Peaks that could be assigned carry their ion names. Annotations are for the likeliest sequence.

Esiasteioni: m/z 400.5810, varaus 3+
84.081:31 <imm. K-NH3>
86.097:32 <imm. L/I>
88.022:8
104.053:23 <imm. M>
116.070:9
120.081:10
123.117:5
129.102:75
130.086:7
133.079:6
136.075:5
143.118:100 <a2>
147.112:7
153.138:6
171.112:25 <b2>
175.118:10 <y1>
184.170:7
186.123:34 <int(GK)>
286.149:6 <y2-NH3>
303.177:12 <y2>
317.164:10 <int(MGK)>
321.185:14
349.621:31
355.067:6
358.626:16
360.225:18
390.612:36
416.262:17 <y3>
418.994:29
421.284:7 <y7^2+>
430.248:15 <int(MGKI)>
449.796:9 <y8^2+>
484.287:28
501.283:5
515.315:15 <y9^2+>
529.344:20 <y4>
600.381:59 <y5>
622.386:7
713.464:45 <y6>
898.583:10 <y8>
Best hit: AVMGKIALIQR - 99%
Modified residues: none
Calculated monoisotopic mass: 1198.7220 Da
Intensity explained: 59%
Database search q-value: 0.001
Observed mass: 1198.721 Da

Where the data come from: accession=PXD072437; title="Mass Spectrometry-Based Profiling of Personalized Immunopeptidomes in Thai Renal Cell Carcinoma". Sample origin: Homo sapiens. Experimental condition: material: kidney tumour tissue; clinical group: renal cell carcinoma; extract: HLA class I immunopeptides (W6/32 immunoprecipitation); fraction: 3. Which protease was used? None; the peptides were measured undigested. Data acquired on Q Exactive HF.